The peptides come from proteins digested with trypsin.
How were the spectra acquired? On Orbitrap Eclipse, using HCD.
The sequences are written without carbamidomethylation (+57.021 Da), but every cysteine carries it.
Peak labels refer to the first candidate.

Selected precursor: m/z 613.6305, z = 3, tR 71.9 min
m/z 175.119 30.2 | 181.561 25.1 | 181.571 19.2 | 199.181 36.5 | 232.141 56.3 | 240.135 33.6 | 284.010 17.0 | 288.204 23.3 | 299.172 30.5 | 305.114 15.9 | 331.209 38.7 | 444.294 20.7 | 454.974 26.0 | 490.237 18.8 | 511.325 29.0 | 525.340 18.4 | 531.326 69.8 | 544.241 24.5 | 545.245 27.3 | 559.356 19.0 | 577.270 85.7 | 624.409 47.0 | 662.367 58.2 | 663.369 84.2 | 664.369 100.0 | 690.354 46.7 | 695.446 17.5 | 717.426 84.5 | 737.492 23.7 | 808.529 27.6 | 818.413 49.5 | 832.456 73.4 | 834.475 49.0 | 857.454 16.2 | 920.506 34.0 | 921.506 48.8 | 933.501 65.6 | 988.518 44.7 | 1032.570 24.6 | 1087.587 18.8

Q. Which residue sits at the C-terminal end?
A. R (arginine).

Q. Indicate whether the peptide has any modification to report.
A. Yes, specifically acetylation on the N-terminus and acetylation on K8.

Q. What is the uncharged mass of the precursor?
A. The expression (m/z − 1.00728) × 3 evaluates to 1837.870 Da.

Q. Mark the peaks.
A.
y1	175.119
y4	490.237
y5	577.270
y6	690.354
y7	818.413
y8	988.518
y9	1087.587

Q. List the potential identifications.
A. (+42.01)-METSNFVK(+42.01)QLSSNNR
P(correct): 0.99
Lower-ranked matches: none in contention

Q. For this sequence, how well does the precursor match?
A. +3.7 ppm, based on a calculated m/z of 613.6282.